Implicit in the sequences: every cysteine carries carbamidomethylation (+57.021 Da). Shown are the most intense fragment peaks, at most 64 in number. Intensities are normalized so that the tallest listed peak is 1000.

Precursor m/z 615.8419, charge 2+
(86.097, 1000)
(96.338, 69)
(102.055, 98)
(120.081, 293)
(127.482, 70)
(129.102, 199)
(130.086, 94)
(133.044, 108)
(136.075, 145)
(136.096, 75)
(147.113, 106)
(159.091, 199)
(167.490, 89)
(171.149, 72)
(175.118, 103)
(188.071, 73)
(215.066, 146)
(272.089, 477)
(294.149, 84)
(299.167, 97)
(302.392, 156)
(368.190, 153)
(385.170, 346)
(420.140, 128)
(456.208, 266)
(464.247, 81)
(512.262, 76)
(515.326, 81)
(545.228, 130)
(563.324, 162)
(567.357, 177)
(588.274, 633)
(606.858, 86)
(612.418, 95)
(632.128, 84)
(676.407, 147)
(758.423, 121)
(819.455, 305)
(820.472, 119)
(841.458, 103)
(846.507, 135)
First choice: [+27.9949]-ADGLAVIGVLM[+15.9949]K - strong, 90%
Calculated mass: 1229.6690 Da; Bonds covered: 8 of 11; Protein: Carbonic anhydrase 1 (CA1, P00915)
Marked peaks: immonium L/I 86.097, y1-H2O 129.102, y1-NH3 130.086, y1 147.113, b2 215.066, b3 272.089, y2 294.149, b4 385.170, b5 456.208, y5 563.324, y6 676.407, y8 846.507

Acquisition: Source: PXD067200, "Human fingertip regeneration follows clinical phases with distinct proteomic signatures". The sample was obtained from Homo sapiens. Digested with trypsin. Spectra from Q Exactive HF.